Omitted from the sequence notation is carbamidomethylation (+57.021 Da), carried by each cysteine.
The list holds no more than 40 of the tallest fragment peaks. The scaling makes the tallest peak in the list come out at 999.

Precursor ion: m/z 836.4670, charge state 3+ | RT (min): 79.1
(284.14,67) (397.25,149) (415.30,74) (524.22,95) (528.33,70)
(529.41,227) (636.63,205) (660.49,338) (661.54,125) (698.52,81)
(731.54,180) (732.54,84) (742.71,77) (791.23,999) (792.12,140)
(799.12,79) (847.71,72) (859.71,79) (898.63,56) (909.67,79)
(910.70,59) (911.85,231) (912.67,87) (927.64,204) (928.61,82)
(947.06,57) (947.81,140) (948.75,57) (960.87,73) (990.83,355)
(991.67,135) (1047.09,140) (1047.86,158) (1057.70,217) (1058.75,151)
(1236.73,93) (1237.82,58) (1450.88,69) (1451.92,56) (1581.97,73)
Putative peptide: [Acetyl]-ASTLISAKLPPDVDPTKAPIAFGR (99%)
Modifications: acetylation on the N-terminus
Monoisotopic mass: 2506.3795 Da
Precursor mass error: -0.1 ppm
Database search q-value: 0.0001
From protein: Radial spoke head 14 homolog (RSPH14, A0A8V1ADH4)
Location: 2-25
Neutral mass: 2506.379 Da
Peak assignments: [(284.14, "b3-H2O"), (397.25, "b4-H2O"), (415.30, "b4"), (528.33, "b5"), (529.41, "y10++"), (636.63, "y12++"), (660.49, "y6"), (661.54, "y6 isotope"), (698.52, "y20+++"), (731.54, "y7"), (732.54, "y7 isotope"), (742.71, "y14++"), (791.23, "y15++"), (799.12, "y23+++"), (847.71, "y16++"), (859.71, "y8"), (909.67, "b9-H2O"), (911.85, "y17++"), (927.64, "b9"), (928.61, "b9 isotope"), (947.06, "y18++"), (990.83, "y19++"), (1047.09, "y20++"), (1057.70, "y10"), (1058.75, "y10 isotope"), (1236.73, "b12"), (1237.82, "b12 isotope"), (1450.88, "b14"), (1451.92, "b14 isotope")]

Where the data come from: Species of origin: Gallus gallus. The sample: material: spermatozoa. The proteins had been digested by trypsin. Spectra from LTQ Orbitrap Velos. Expect fragment mass errors of up to 0.5 m/z.